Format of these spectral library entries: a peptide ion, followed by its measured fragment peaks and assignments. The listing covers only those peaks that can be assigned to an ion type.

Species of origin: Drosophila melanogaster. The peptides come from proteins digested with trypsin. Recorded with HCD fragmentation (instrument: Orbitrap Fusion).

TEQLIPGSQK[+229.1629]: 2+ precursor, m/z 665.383
155.081	2	internal-PG
199.180	1	internal-LI-CO
203.102	9	a2
213.087	2	b2-H2O
214.155	9	internal-QL-CO
227.175	1	internal-LI
230.170	17	tag ion
231.097	19	b2
240.098	3	internal-EQ-H2O
242.113	1	internal-PGS
242.150	8	internal-QL
258.108	4	internal-EQ
331.161	2	a3
341.145	4	b3-H2O
353.182	2	internal-EQL-H2O
355.234	2	internal-QLI
359.156	50	b3
371.192	1	internal-EQL
373.224	4	y5++
376.275	12	y1
444.245	4	a4
454.229	2	b4-H2O
472.240	13	b4
504.334	5	y2
591.366	8	y3
648.388	13	y4
727.429	3	y5-H2O
728.412	2	y5-NH3
745.440	100	y5
858.525	5	y6
Reliability: confident, 99%

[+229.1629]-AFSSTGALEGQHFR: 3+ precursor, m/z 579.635
110.071	91	imm. H
112.087	8	imm. R-NH3
120.081	21	imm. F
158.092	9	y1-NH3
175.119	64	y1
230.127	12	y3++
230.170	92	tag ion
273.212	15	a1
285.134	17	internal-HF
301.207	39	b1
305.160	8	y2-NH3
322.187	32	y2
322.666	9	y5++
323.146	15	internal-GQH
378.182	13	y6-H2O++
420.281	8	a2
442.219	26	y3-NH3
448.275	61	b2
459.246	23	y3
507.313	10	a3
517.297	21	b3-H2O
535.308	52	b3
594.344	13	a4
604.330	30	b4-H2O
622.339	43	b4
627.300	11	y5-NH3
644.325	78	y5
695.393	13	a5
705.376	10	b5-H2O
723.387	28	b5
755.358	13	y6-H2O
762.396	16	b6-H2O
773.368	81	y6
780.408	100	b6
823.451	22	a7
851.446	61	b7
886.452	26	y7
1014.511	16	y9
Reliability: confident, 99%

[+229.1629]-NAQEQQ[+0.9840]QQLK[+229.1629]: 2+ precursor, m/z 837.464
230.170	100	tag ion
240.098	7	internal-QE-H2O
258.108	5	internal-QE
316.218	13	a1
344.213	44	b1
368.155	5	internal-QEQ-H2O
376.275	57	y1
386.165	5	internal-QEQ
387.254	20	a2
415.250	36	b2
489.359	28	y2
515.313	10	a3
543.308	37	b3
600.390	6	y3-NH3
617.418	18	y3
644.355	12	a4
672.350	35	b4
727.464	4	y4-H2O
728.449	13	y4-NH3
745.475	24	y4
772.414	9	a5
800.409	30	b5
828.459	9	precursor-H2O++
828.951	35	precursor-NH3++
874.518	21	y5
901.459	13	a6
912.423	7	b6-NH3
929.451	33	b6
985.549	6	y6-NH3
1002.577	17	y6
1029.515	10	a7
1040.478	4	b7-NH3
1057.510	32	b7
1131.620	15	y7
1157.570	6	a8
1168.537	5	b8-NH3
1185.568	33	b8
1242.647	6	y8-NH3
1259.676	11	y8
1298.650	17	b9
1330.716	9	y9
Reliability: confident, 99%

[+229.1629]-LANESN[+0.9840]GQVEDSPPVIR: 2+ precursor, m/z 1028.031
158.092	2	y1-NH3
175.119	24	y1
197.128	2	internal-PV
230.170	45	tag ion
271.176	3	y2-NH3
282.144	3	internal-SPP
288.202	4	y2
294.181	7	internal-PPV
315.259	19	a1
343.254	26	b1
381.213	2	internal-SPPV
386.296	5	a2
407.265	4	internal-PPVI
414.291	16	b2
467.296	4	y4-NH3
484.323	5	y4
500.339	3	a3
528.334	13	b3
564.350	17	y5-NH3
581.376	25	y5
629.381	10	a4
650.395	3	y6-H2O
651.381	4	y6-NH3
657.376	17	b4
668.408	100	y6
716.412	3	a5
744.408	12	b5
783.435	9	y7
859.435	35	b6
912.477	5	y8
916.456	5	b7
1011.547	4	y9
1016.522	3	a8
1019.023	4	precursor-H2O++
1019.519	6	precursor-NH3++
1044.515	14	b8
1143.583	6	b9
1196.625	59	y11
1272.627	4	b10
1293.639	5	y12-H2O
1311.652	8	y12
1369.643	2	b11-H2O
1370.624	3	b11-NH3
1387.651	20	b11
1398.683	11	y13
1456.674	5	b12-H2O
1474.682	8	b12
1527.730	4	y14
1624.746	2	y15-NH3
1641.769	6	y15
1712.804	11	y16
Reliability: confident, 99%

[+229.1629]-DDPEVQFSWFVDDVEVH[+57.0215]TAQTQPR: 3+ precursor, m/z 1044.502
110.071	19	imm. H
120.081	67	imm. F
158.092	6	y1-NH3
159.092	100	imm. W
175.119	14	y1
230.170	23	tag ion
246.124	7	internal-SW-CO
255.145	13	y2-NH3
272.172	12	y2
274.118	10	internal-SW
294.156	8	internal-VH[+57.0215]
330.129	7	internal-VDD
345.197	15	b1
460.224	88	b2
489.249	9	y8-H2O++
498.253	9	y8++
557.278	7	b3
629.336	14	y5
661.843	11	y11++
686.318	67	b4
700.370	9	y6
757.394	17	a5
785.388	54	b5
801.422	27	y7
913.446	60	b6
995.503	32	y8
1060.513	16	b7
1094.570	19	y9
1119.548	8	a8
1129.532	30	b8-H2O
1147.549	26	b8
1223.609	16	y10
1322.682	14	y11
1437.707	11	y12
1552.730	16	y13
1553.732	20	y13 isotope
1651.803	15	y14
1652.805	17	y14 isotope
Reliability: probable, 90%

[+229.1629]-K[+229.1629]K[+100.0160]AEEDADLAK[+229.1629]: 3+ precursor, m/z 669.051
230.169	100	tag ion
376.275	57	y1
408.273	8	b2++
447.312	37	y2
508.312	14	b4++
560.398	25	y3
572.834	8	b5++
630.347	50	b6++
675.422	17	y4
723.378	60	b8++
746.460	23	y5
815.439	8	b10++
861.488	12	y6
1101.563	7	y8-H2O
Reliability: probable, 90%